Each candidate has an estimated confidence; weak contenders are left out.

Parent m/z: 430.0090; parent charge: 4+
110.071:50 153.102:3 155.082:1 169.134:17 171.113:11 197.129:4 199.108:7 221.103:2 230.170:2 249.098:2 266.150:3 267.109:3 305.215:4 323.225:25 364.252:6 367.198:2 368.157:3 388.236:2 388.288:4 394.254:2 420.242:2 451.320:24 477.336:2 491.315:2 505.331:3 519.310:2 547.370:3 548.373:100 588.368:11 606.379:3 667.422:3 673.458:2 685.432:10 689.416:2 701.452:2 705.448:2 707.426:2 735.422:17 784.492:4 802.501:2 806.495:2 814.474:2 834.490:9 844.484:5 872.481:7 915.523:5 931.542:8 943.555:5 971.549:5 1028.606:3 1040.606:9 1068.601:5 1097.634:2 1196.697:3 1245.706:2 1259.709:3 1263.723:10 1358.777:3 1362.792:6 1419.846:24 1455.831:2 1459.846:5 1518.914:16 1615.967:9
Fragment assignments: 451.32 y1+, 548.37 y2+, 685.43 y3+, 814.47 y4+, 915.52 y5+, 1028.61 y6+, 689.42 b4+, 802.50 b5+, 667.42 y3-H2O+, 1097.63 y7-H2O+, 1196.70 y8-H2O+, 784.49 b5-H2O+, 169.13 PV-CO internal, 197.13 PV internal, 249.10 EH-H2O internal, 267.11 EH internal, 368.16 TEH internal, 110.07 imm H, 305.22 whole tag
Hits:
  (+304.21)-TPVSITEHPK(+304.21): very high, 99%
Modifications: a TMTpro tag on the N-terminus and a TMTpro tag on K10; Elemental formula: C65[13C]14H131N15[15N]4O22; Monoisotopic mass: 1716.0067 Da; Share of listed intensity explained: 49%; Cleavages seen: 6 of 9; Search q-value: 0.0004; Order not shown by the fragments: T1-S4

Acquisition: The analysed material came from Rattus norvegicus. Recorded for this sample: material: hippocampus; time: young adult (8 weeks old at start); tmt mix: ethanol gavage and water gavage rats; fraction: 4. Proteolysis was carried out with trypsin. Instrument = Q Exactive HF.